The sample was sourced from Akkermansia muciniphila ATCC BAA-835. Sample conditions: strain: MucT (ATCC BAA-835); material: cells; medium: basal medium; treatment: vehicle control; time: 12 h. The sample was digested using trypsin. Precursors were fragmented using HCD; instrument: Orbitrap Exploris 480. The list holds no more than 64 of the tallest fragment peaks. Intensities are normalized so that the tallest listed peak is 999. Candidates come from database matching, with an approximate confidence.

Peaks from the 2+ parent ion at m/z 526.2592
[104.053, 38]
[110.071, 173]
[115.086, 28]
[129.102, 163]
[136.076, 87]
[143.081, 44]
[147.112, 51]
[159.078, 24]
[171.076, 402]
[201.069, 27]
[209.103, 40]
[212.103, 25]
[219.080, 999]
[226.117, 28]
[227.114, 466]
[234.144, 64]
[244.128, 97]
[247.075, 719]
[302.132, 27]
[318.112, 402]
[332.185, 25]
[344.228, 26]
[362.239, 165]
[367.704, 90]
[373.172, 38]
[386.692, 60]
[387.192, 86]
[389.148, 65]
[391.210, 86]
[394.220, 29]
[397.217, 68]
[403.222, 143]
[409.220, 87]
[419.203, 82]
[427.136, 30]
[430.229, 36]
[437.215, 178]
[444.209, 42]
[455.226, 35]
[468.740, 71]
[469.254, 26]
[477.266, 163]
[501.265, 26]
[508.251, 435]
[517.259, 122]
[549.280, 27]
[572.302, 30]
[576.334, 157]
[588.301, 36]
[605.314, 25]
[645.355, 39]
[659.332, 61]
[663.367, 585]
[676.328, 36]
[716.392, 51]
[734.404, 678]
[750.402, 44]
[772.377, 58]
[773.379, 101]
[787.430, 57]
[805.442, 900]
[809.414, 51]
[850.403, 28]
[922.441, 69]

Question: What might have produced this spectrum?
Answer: DMAASVDKSK
Assignment confidence: firm, 99%

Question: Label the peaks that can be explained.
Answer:
| m/z | ion |
|---|---|
| 104.053 | imm. M |
| 115.086 | internal-AA-CO |
| 129.102 | y1-H2O |
| 143.081 | internal-AA |
| 147.112 | y1 |
| 159.078 | internal-AS |
| 219.080 | a2 |
| 234.144 | y2 |
| 244.128 | internal-DK |
| 247.075 | b2 |
| 302.132 | internal-SVD |
| 318.112 | b3 |
| 332.185 | y6^2 |
| 344.228 | y3-H2O |
| 362.239 | y3 |
| 367.704 | y7^2 |
| 373.172 | internal-ASVD |
| 389.148 | b4 |
| 394.220 | y8-H2O^2 |
| 403.222 | y8^2 |
| 430.229 | internal-SVDK |
| 468.740 | y9^2 |
| 477.266 | y4 |
| 576.334 | y5 |
| 645.355 | y6-H2O |
| 663.367 | y6 |
| 716.392 | y7-H2O |
| 734.404 | y7 |
| 787.430 | y8-H2O |
| 805.442 | y8 |

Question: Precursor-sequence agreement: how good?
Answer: The m/z calculates to 526.2581, so the error is +2.2 ppm.

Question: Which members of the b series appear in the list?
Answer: b2, b3 and b4.

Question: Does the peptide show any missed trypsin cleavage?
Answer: n = 1; after K8.